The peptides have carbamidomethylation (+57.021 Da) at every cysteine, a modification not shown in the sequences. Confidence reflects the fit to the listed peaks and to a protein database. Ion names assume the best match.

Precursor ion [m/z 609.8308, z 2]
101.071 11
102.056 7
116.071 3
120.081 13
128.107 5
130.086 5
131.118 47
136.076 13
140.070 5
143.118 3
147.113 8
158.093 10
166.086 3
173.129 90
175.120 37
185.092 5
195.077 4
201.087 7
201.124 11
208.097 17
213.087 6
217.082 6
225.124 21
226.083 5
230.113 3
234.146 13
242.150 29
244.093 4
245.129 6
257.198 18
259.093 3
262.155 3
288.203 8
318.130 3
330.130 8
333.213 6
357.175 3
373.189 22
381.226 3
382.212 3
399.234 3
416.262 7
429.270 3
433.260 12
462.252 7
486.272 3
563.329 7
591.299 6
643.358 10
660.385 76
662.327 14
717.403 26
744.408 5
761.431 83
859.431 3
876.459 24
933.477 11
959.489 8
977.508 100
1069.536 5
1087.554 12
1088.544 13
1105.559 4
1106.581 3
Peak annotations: {"y_1 +R": 175.120, "y_2 +I": 288.203, "y_3 +Q": 416.262, "y_4 +F": 563.329, "y_5 +P": 660.385, "y_6 +T": 761.431, "y_7 +D": 876.459, "y_8 +T": 977.508, "y_9 +Q": 1105.559, "b_2 +IQ": 242.150, "y_1-17": 158.093, "y_3-17": 399.234, "y_5-17": 643.358, "y_6-17": 744.408, "y_7-17": 859.431, "y_8-18": 959.489, "y_9-18": 1087.554, "y_9-17": 1088.544, "b_2-17": 225.124, "int. TD": 217.082, "int. QT": 230.113, "int. PF": 245.129, "int. TDT": 318.130, "int. PFQ": 373.189, "int. PFQI": 486.272, "imm. Q": 101.071, "imm. F": 120.081}
Candidate: IQTDTPFQIR - very high, 99%
Modified residues: none; Formula: C54H87N15O17; Calculated monoisotopic mass: 1217.6404 Da; Precursor error: +5.4 ppm; Backbone bonds with an ion: 9 of 9; Neutral mass: 1217.647 Da

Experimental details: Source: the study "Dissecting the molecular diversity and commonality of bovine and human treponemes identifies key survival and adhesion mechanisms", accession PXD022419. Digestion enzyme: trypsin. Instrument of acquisition: Q Exactive.